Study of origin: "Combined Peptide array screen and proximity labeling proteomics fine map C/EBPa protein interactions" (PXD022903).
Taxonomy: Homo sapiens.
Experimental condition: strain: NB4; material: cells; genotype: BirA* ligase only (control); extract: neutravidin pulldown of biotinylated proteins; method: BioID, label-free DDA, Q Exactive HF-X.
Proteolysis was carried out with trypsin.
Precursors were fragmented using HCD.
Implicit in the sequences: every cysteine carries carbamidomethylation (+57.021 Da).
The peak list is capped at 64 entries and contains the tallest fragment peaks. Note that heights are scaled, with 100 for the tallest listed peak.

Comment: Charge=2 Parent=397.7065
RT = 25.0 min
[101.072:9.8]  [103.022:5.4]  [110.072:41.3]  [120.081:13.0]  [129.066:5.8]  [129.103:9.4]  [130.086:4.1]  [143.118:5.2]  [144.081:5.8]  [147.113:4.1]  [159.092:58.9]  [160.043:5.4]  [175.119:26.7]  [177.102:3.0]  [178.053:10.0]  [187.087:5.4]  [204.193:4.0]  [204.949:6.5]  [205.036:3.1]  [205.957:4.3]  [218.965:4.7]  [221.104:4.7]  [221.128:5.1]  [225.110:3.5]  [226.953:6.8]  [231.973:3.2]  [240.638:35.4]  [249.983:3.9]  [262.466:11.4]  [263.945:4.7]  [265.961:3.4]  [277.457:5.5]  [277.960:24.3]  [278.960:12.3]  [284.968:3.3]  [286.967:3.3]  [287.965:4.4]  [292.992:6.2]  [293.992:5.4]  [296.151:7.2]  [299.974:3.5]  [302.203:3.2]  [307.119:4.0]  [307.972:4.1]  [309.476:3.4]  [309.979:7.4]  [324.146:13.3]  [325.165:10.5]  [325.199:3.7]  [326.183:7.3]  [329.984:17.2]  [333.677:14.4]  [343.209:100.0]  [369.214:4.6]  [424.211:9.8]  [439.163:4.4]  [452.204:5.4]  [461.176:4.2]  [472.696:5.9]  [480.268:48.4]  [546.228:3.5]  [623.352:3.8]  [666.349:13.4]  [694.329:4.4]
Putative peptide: GAWHPAR (prob. 0.90)
Precursor mass error: +0.1 ppm
Share of listed intensity explained: 60%
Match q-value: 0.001
Measured neutral mass: 793.398 Da
Order not shown by the fragments: G1-A2, P5-A6
Annotated peaks: a2 at 101.072; imm(H) at 110.072; b2 at 129.066; imm(W) at 159.092; y1 at 175.119; y4^2 at 240.638; internal WH-CO at 296.151; internal WH at 324.146; y5-NH3^2 at 325.165; y3-H2O at 325.199; y3-NH3 at 326.183; y5^2 at 333.677; y3 at 343.209; a4 at 424.211; b4 at 452.204; y4 at 480.268; y5 at 666.349